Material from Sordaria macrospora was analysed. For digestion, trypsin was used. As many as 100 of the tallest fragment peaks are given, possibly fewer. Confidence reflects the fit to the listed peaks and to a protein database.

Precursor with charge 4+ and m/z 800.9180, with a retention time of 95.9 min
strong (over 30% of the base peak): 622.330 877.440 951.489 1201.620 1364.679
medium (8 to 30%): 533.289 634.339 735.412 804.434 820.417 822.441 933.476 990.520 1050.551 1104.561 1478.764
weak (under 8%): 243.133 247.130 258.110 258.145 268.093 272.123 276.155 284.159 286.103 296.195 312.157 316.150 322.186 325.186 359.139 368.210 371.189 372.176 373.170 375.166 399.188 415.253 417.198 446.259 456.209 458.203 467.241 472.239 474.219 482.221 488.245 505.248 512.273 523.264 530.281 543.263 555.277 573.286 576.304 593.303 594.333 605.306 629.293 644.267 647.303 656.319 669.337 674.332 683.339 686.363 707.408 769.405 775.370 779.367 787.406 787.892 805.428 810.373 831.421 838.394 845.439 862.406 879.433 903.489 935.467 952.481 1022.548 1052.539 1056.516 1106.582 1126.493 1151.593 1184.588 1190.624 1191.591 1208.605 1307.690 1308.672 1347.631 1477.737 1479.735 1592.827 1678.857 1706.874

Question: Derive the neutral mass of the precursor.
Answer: Result 3199.643 Da; calc: (m/z − 1.00728) × 4.

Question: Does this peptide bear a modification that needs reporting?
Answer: The answer is no.

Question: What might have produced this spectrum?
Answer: AHLSNVLSEVTGVDTSLIYPNLGWTSGLEK [99%]

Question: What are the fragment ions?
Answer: 276.155 = y2, 446.259 = y4, 533.289 = y5, 634.339 = y6, 820.417 = y7, 877.440 = y8, 990.520 = y9, 1104.561 = y10, 1201.620 = y11, 1364.679 = y12, 322.186 = b3, 523.264 = b5, 622.330 = b6, 735.412 = b7, 368.210 = b7 2+, 822.441 = b8, 951.489 = b9, 1050.551 = b10, 1151.593 = b11, 576.304 = b11 2+, 1307.690 = b13, 258.145 = y2-H2O, 1184.588 = y11-NH3, 674.332 = y12-NH3 2+, 787.406 = y14-NH3 2+, 505.248 = b5-H2O, 605.306 = b6-NH3, 804.434 = b8-H2O, 805.428 = b8-NH3, 933.476 = b9-H2O, 467.241 = b9-H2O 2+, 1190.624 = b12-H2O, 1191.591 = b12-NH3, 1706.874 = b17-NH3, 594.333 = a6, 243.133 = internal LE, 272.123 = internal GVD, 316.150 = internal SEV, 325.186 = internal PNL, 373.170 = internal TGVD, 375.166 = internal YPN, 415.253 = internal TSLI, 417.198 = internal SEVT, 488.245 = internal IYPN, 669.337 = internal PNLGWT

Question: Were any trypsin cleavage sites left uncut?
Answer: No site was missed.

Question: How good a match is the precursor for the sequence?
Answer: theoretical_mz=800.9173; error=+0.9 ppm.